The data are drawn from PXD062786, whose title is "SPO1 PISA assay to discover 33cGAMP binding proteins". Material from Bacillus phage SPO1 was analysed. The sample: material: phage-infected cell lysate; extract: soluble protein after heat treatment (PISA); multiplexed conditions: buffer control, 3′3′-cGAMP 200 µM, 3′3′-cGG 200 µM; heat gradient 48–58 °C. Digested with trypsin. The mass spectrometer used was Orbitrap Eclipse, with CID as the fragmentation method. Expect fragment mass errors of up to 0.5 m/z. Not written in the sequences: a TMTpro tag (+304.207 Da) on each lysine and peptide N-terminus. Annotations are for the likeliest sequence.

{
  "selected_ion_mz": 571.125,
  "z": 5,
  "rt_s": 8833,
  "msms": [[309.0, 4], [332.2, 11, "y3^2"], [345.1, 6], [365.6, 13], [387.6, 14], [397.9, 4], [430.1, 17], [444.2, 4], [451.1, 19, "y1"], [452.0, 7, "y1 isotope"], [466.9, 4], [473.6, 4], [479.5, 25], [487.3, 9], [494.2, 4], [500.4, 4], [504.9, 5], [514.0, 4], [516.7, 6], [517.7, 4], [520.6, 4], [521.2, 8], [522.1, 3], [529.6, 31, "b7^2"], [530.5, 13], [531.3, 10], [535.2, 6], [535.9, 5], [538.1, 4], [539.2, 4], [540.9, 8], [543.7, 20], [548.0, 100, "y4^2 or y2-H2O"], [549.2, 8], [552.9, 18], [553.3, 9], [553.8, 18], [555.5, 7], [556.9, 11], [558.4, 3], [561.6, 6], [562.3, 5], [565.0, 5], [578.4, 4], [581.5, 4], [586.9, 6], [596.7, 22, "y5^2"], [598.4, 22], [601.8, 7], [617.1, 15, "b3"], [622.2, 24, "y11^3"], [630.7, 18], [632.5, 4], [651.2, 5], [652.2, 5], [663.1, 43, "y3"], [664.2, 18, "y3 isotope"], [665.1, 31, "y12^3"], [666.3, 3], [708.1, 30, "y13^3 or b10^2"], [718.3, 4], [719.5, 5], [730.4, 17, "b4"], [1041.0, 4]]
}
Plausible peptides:
  LQALEQAEDLPM[Oxidation]PKPDK [confident, 99%]
Modified residues: oxidation on M12 | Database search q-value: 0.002 | Order not shown by the fragments: L1-A3, E8-M12, P13-K14, P15-D16